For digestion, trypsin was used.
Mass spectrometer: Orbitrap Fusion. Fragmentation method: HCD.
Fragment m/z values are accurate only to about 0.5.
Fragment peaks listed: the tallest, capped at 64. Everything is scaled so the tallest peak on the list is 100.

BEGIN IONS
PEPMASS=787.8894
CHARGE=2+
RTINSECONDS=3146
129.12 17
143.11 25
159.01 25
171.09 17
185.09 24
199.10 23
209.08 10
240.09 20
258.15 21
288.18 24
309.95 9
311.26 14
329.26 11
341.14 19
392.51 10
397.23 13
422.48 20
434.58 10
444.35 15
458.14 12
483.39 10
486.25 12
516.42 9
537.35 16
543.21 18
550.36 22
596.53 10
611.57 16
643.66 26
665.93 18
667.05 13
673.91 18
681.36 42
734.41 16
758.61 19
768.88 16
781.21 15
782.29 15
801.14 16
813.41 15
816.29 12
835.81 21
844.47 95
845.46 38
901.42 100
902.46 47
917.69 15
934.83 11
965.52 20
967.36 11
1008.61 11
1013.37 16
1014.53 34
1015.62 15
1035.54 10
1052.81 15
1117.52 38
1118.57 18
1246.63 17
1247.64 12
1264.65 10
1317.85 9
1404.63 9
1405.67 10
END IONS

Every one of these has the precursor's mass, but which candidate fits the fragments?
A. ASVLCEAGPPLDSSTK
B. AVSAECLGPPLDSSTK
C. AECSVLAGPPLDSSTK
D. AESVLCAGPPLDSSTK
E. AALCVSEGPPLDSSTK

Option B. Matched b and y ions stand at 9 for A, 14 for B, 7 for C, 7 for D and 8 for E.

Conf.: 99%
Matched peaks: 129.12 y1-H2O, 143.11 a2, 171.09 b2, 240.09 b3-H2O, 258.15 b3, 329.26 b4, 458.14 b5, 537.35 y5, 543.21 b6-H2O, 844.47 y8, 845.46 y8 13C, 901.42 y9, 902.46 y9 13C, 1014.53 y10, 1015.62 y10 13C, 1117.52 y11, 1118.57 y11 13C, 1246.63 y12, 1247.64 y12 13C, 1404.63 y14, 1405.67 y14 13C